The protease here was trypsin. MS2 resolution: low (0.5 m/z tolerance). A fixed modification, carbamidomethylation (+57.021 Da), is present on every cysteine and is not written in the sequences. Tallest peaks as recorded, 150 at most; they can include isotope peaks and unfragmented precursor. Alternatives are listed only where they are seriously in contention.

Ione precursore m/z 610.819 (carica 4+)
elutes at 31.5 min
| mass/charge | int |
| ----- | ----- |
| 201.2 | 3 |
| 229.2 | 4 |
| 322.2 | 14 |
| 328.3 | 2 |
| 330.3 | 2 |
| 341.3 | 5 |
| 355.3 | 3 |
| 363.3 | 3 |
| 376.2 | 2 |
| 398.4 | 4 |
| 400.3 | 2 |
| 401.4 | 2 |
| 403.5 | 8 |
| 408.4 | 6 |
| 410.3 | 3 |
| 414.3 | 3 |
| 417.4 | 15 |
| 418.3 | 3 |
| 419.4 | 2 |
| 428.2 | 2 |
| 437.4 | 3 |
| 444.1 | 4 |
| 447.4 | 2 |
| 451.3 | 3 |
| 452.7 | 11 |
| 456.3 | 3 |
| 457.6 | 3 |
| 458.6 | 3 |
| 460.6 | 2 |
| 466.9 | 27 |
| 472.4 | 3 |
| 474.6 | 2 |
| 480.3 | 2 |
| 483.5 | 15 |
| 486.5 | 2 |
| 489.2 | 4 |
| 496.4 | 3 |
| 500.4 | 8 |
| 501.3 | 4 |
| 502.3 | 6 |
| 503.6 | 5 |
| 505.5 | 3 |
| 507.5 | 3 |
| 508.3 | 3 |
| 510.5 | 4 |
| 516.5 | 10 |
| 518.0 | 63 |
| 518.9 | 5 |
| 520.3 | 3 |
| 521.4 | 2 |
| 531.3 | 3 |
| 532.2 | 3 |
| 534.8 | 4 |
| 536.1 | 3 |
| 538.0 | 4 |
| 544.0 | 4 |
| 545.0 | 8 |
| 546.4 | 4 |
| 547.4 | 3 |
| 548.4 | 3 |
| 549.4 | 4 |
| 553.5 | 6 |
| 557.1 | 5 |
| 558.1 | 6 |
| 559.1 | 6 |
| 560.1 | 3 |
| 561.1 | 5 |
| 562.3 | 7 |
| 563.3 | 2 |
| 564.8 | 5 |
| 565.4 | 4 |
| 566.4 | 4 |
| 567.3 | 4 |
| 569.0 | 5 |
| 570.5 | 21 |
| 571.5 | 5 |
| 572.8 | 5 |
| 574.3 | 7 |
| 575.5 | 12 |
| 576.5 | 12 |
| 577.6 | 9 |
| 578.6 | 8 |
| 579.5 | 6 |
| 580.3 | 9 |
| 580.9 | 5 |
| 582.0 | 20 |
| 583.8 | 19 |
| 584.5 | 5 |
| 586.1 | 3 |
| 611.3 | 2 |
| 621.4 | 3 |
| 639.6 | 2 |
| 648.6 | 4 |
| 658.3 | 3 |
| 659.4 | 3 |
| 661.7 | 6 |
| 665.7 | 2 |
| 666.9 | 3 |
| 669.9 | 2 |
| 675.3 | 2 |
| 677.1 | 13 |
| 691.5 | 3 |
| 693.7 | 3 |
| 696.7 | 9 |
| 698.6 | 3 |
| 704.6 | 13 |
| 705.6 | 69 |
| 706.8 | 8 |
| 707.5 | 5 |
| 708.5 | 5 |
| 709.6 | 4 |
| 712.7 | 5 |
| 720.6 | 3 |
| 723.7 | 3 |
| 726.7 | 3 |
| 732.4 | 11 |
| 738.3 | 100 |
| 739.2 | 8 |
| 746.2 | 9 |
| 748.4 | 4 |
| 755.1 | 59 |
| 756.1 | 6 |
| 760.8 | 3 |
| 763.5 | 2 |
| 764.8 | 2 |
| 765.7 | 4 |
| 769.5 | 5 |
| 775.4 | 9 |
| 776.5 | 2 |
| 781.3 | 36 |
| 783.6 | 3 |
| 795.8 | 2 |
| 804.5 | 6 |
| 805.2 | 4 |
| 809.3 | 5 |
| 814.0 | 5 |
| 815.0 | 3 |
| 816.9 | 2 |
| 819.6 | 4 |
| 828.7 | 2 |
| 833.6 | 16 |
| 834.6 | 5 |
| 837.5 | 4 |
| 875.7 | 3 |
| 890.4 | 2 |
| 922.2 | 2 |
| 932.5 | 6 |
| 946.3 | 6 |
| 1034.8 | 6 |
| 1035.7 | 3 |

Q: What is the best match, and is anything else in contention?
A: {"VETLRPHVVGGGGTDKEKEEFR": "almost certain"}

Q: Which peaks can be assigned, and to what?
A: b(2) = 229.2 | y(2) = 322.2 | b(3) = 330.3 | b(7)++ = 417.4 | y(3) = 451.3 | b(8)++ = 466.9 | y(7)++ = 483.5 | b(9)++ = 516.5 | b(10)++ = 545.0 | y(4) = 580.3 | y(12)++ = 677.1 | b(6) or y(13)-H2O++ = 696.7 | y(19)+++ = 704.6 | y(13)++ = 705.6 | y(5) = 708.5 | b(15)++ or y(20)+++ = 738.3 | y(14)-H2O++ = 746.2 | y(14)++ = 755.1 | y(21)+++ = 781.3 | b(7) = 833.6 | b(7) iso1 = 834.6 | y(6) = 837.5 | b(8) = 932.5

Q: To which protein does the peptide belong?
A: Serine/threonine-protein kinase MARK2 (Mark2, O08679, Rattus norvegicus), residues 599 to 620.

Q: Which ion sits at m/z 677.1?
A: The peak at m/z 677.1 is y(12)++: the last 12 residues (GGGTDKEKEEFR), charge 2+.

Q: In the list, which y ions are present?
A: y2, y3, y4, y5, y6, y7, y12, y13, y14, y19 and y21.

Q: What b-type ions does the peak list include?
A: b2, b3, b7, b8, b9 and b10.